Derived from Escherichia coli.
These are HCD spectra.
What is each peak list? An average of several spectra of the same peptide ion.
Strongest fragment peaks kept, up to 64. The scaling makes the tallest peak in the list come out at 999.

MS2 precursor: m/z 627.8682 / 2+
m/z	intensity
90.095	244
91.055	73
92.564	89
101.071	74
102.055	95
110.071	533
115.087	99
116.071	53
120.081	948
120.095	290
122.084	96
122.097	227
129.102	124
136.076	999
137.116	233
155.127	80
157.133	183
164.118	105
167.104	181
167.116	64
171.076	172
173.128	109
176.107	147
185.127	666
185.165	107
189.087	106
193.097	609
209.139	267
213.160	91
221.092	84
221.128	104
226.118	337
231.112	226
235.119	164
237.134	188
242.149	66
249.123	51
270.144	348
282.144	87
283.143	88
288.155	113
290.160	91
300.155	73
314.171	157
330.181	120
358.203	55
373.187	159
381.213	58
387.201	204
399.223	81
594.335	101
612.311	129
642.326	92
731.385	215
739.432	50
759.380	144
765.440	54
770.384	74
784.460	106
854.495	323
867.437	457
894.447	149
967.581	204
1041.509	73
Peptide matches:
1. STVLAPTTVVTR[Label:13C(6)15N(4)]	0.90
Molecular formula: C48[13C]6H97N11[15N]4O18
Theoretical neutral mass: 1253.7219 Da
Intensity explained: 16%
Source protein: Vitamin B12 transporter BtuB (btuB, P06129)
Protein's organism: Escherichia coli
Matched peaks:
90.095	244	n/a
91.055	73	n/a
92.564	89	n/a
101.071	74	n/a
102.055	95	n/a
110.071	533	n/a
115.087	99	n/a
116.071	53	n/a
120.081	948	n/a
120.095	290	n/a
122.084	96	n/a
122.097	227	n/a
129.102	124	n/a
136.076	999	n/a
137.116	233	n/a
155.127	80	n/a
157.133	183	n/a
164.118	105	n/a
167.104	181	n/a
167.116	64	y1-H2O
171.076	172	b2-H2O
173.128	109	n/a
176.107	147	n/a
185.127	666	y1
185.165	107	n/a
189.087	106	b2
193.097	609	n/a
209.139	267	n/a
213.160	91	n/a
221.092	84	n/a
221.128	104	n/a
226.118	337	n/a
231.112	226	n/a
235.119	164	n/a
237.134	188	n/a
242.149	66	n/a
249.123	51	n/a
270.144	348	b3-H2O
282.144	87	n/a
283.143	88	n/a
288.155	113	b3
290.160	91	n/a
300.155	73	n/a
314.171	157	n/a
330.181	120	n/a
358.203	55	n/a
373.187	159	n/a
381.213	58	n/a
387.201	204	n/a
399.223	81	n/a
594.335	101	n/a
612.311	129	n/a
642.326	92	n/a
731.385	215	n/a
739.432	50	n/a
759.380	144	n/a
765.440	54	n/a
770.384	74	n/a
784.460	106	n/a
854.495	323	y8
867.437	457	n/a
894.447	149	n/a
967.581	204	y9
1041.509	73	n/a